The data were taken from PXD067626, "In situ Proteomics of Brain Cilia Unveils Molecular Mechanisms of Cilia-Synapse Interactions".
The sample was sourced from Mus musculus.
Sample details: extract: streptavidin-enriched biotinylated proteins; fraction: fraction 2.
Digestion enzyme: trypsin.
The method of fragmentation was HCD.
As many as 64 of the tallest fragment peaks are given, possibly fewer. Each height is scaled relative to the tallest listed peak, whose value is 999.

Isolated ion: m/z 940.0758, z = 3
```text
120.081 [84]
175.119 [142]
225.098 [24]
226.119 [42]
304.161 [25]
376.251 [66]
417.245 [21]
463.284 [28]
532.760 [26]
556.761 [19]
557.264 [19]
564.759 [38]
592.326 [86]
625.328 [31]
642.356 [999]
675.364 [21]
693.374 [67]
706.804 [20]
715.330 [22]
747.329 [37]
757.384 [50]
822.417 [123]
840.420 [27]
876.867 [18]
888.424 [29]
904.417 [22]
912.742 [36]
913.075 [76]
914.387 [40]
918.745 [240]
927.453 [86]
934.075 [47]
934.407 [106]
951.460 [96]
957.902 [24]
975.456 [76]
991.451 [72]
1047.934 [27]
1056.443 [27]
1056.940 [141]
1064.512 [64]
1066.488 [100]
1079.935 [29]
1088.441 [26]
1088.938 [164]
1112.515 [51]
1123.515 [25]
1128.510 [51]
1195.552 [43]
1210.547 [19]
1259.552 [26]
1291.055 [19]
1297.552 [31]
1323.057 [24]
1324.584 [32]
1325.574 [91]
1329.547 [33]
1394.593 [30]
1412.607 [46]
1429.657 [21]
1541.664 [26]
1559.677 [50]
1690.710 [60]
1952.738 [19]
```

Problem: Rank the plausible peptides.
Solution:
1. [TMTpro]-ASETEEN[Deamidated]GSDSFMHSM[Oxidation]DPQLER	0.98

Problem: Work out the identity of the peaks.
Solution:
642.356  y5
918.745  precursor-CH4SO³⁺
1088.938  b17²⁺
175.119  y1
822.417  b5
934.407  precursor-NH3³⁺
1066.488  b7
951.460  b6
1325.574  b10
927.453  y8-CH4SO
592.326  b3
120.081  immonium F
991.451  y8
693.374  b4
376.251  b1
1064.512  y9-CH4SO
1690.710  b13
1128.510  y9
1559.677  b12
757.384  y6
934.075  precursor-H2O³⁺
1412.607  b11
1195.552  y10-CH4SO
226.119  internal-PQ
914.387  b14²⁺
564.759  y9²⁺
747.329  y12²⁺
625.328  y5-NH3
1394.593  b11-H2O
1079.935  b17-H2O²⁺
463.284  b2
840.420  y7-CH4SO
532.760  y9-CH4SO²⁺
1259.552  y10
1541.664  b12-H2O
304.161  y2
1123.515  b8
225.098  internal-HS
957.902  b15²⁺
715.330  y12-CH4SO²⁺
904.417  y7
675.364  b4-H2O
417.245  y3
1429.657  y12-CH4SO
1210.547  b9
876.867  y15²⁺

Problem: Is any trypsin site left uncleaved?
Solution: The peptide contains none.